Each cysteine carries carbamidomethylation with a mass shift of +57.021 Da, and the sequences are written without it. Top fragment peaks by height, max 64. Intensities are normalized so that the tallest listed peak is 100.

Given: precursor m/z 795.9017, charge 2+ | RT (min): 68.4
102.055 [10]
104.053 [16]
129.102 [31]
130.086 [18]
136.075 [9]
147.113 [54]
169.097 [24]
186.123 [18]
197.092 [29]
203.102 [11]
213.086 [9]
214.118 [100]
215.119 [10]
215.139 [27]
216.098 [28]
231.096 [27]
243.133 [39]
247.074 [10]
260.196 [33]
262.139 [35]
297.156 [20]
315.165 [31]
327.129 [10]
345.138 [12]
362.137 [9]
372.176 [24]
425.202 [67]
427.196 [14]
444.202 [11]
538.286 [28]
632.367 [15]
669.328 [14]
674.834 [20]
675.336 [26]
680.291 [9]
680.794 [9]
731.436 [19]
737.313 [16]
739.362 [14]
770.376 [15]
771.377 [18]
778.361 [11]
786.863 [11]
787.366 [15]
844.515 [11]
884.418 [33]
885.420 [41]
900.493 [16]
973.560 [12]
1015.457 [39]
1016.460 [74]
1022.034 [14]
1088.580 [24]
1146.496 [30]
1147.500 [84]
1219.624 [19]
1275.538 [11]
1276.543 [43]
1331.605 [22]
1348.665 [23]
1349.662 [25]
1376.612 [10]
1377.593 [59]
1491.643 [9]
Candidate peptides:
#1 LEEMDEIVKEDLK	confident, 99%
Elemental formula: C68H115N15O26S; Calculated monoisotopic mass: 1589.7858 Da; Error: +1.9 ppm; Intensity explained: 31%; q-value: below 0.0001; Stretches of unproven order: K9-D11
Fragment ions:
m/z 102.055: imm. E
m/z 104.053: imm. M
m/z 129.102: y1-H2O
m/z 130.086: y1-NH3
m/z 147.113: y1
m/z 215.139: a2
m/z 243.133: b2
m/z 260.196: y2
m/z 372.176: b3
m/z 632.367: y5
m/z 674.834: y11^2+
m/z 675.336: y11^2+ isotope
m/z 731.436: y6
m/z 739.362: y12^2+
m/z 844.515: y7
m/z 973.560: y8
m/z 1088.580: y9
m/z 1219.624: y10
m/z 1331.605: b11
m/z 1348.665: y11
m/z 1349.662: y11 isotope
Another precursor seems to contribute: VNTEMMNTMIYDK (2+, m/z 795.35): b2 214.118, y2 262.139, b3 315.165, y3 425.202, y4 538.286, y5 669.328, y6 770.376, y7 884.418, y8 1015.457, y9 1146.496, y10 1275.538

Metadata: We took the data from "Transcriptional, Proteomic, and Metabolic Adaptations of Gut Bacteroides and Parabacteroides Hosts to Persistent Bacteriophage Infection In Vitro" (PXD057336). Pellets and lyophilized supernatants were lysed in SDS/TEAB, reduced with DTT, alkylated with IAA and trypsin-digested on S-Trap columns. 1D nanoLC-MS/MS ran on a 75 cm C18 column with a 140 min gradient on an Orbitrap Exploris 480, top-15 DDA. Protein cleavage by trypsin. Acquisition details: instrument Orbitrap Exploris 480, fragmentation HCD.